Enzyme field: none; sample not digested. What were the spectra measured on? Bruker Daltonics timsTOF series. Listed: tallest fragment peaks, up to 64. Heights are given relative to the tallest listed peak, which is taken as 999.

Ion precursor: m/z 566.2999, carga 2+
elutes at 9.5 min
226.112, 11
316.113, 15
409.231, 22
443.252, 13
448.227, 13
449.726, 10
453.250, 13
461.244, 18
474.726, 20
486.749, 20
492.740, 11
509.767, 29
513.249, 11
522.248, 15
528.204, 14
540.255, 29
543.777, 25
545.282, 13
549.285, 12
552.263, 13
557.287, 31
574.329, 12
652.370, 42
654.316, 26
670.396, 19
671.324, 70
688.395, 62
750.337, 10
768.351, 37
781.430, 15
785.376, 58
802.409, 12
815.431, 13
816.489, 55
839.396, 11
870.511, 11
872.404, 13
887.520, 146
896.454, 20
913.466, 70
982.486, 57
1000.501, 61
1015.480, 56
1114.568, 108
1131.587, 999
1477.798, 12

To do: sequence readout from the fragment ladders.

Since the precursor at m/z 566.2999 has charge 2+, its neutral mass is 1130.585 Da.

y series read C-terminus first; origin at water plus a proton (19.018):
y 688.395: +669.377 = an unread stretch
y 816.489: +128.094 = K
y 887.520: +71.031 = A
Last y ion to whole peptide (MH+): 244.07 = maybe D + E, or M(+15.99) + P; order not shown

b series, N-terminal end first, starting from the mass of a proton (1.007):
b 316.113: +315.106 = maybe E + W; order not shown
b 671.324: +355.211 = an unread stretch
b 785.376: +114.052 = N
b 913.466: +128.090 = K
b 1000.501: +87.035 = S
From the last b ion to the whole peptide (MH+, less water): 113.08 = L/I

Between the cleavages of b 671.324 and y 688.395, by the precursor mass: 227.12 = maybe A + R, or L/I + N, or Q + V; order not shown

Sequence with mass gaps: [244.07]AK[227.12]NKSL. L = Leu or Ile.

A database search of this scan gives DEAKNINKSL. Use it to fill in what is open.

- DE: calculated 244.070, observed 244.07
- NI: calculated 227.127, observed 227.12
The peptide's calculated mass is 1130.593 Da.

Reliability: firm
Peak assignments: 316.113 is b3 | 443.252 is y4-H2O | 448.227 is b8-H2O(2+) | 557.287 is precursor-H2O(2+) | 654.316 is b6-NH3 | 671.324 is b6 | 688.395 is y6 | 768.351 is b7-NH3 | 785.376 is b7 | 816.489 is y7 | 870.511 is y8-NH3 | 887.520 is y8 | 896.454 is b8-NH3 | 913.466 is b8 | 982.486 is b9-H2O | 1000.501 is b9 | 1131.587 is precursor